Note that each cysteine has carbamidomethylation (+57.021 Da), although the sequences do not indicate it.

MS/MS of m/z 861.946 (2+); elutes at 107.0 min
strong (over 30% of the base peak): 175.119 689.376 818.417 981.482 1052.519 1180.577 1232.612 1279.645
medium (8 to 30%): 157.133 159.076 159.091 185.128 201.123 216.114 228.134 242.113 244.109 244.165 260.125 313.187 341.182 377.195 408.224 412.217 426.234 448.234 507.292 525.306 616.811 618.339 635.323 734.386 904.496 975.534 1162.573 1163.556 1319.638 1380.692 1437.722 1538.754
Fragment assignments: {"1180.58": "y11", "1052.52": "y10", "981.48": "y9", "1279.65": "y12", "689.38": "y7", "818.42": "y8", "175.12": "y1", "1163.56": "y11-NH3", "618.34": "y6", "185.13": "b2", "426.23": "b5-H2O", "157.13": "a2", "242.11": "int(TGT-H2O)", "1437.72": "y14", "448.23": "y4", "201.12": "int(TV)", "1380.69": "y13", "260.13": "int(TGT)", "525.31": "b6-H2O", "159.08": "int(TG)", "1162.57": "b12", "1538.75": "y15", "377.20": "y3", "313.19": "int(AGLA)", "228.13": "int(VQ)"}
ID: ALTGTVQAYEAGLAAMR
Estimated probability: 99%
Next best: none
Molecular formula: C74H123N21O24S | Calculated mass: 1721.8771 Da | Matched intensity: 74% | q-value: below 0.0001 | Organism: Ruegeria pomeroyi | Order not fixed by the main ion series: A1-L2, A15-M16
Probably mixed in: GWSASPCAGLVMLSER (2+), giving b2 244.11, y6 734.39, y8 904.50, y9 975.53, y11 1232.61, y12 1319.64

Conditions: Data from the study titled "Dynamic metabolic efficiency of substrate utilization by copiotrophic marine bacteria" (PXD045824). The study covers Alteromonas macleodii and Ruegeria pomeroyi DSS-3. Sample conditions: strain: DSS-3; material: cells; medium: glucose + acetate. The digesting enzyme was trypsin. Instrument | Orbitrap Fusion.